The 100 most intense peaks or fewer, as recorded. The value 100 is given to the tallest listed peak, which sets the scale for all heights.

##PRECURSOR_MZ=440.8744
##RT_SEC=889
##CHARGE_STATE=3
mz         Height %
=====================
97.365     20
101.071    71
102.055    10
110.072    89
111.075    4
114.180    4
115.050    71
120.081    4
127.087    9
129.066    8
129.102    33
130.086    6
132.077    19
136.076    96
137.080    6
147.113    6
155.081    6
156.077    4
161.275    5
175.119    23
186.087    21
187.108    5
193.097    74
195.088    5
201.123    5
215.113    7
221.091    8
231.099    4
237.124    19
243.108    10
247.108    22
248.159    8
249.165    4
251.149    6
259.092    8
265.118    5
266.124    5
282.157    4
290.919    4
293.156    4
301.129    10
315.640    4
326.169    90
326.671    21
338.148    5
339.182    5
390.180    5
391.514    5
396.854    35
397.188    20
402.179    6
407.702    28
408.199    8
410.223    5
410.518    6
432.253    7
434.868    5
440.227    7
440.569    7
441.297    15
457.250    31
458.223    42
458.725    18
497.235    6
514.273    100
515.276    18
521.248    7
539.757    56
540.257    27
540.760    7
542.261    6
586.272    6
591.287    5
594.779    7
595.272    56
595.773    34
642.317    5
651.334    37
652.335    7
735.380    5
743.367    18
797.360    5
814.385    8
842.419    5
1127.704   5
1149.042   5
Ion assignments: 101.071 immonium Q, 110.072 immonium H, 111.075 immonium H 13C, 115.050 b2, 127.087 internal-GP-CO, 136.076 immonium Y, 137.080 immonium Y 13C, 155.081 internal-GP, 175.119 y1, 186.087 internal-GQ, 195.088 internal-HG, 215.113 a3, 237.124 internal-YT-CO, 243.108 b3, 247.108 internal-YT-H2O, 265.118 internal-YT, 301.129 internal-YH, 326.169 y6 2+, 326.671 y6 2+ 13C, 402.179 internal-TYH, 407.702 y7 2+, 434.868 precursor-H2O 3+, 457.250 y4, 458.223 y8 2+, 458.725 y8 2+ 13C, 514.273 y5, 515.276 y5 13C, 539.757 y9 2+, 540.257 y9 2+ 13C, 540.760 y9 2+ 13C2, 594.779 y10-H2O 2+, 595.272 y10-NH3 2+, 595.773 y10-NH3 2+ 13C, 651.334 y6, 652.335 y6 13C, 797.360 y7-NH3, 814.385 y7
Possible sequences:
- GGQYTYHGPGQR, confident
PTMs: none; Precursor mass error: +0.5 ppm; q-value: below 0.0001; Organism: Paracoccus denitrificans; Neutral mass: 1319.601 Da; Residues whose order the peaks leave open: P9-Q11

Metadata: Biological source: Paracoccus denitrificans SD1. Conditions of this sample: material: cells. Protease for the digest: trypsin. The peptide ions were fragmented by HCD; the mass spectrometer was Orbitrap Exploris 480.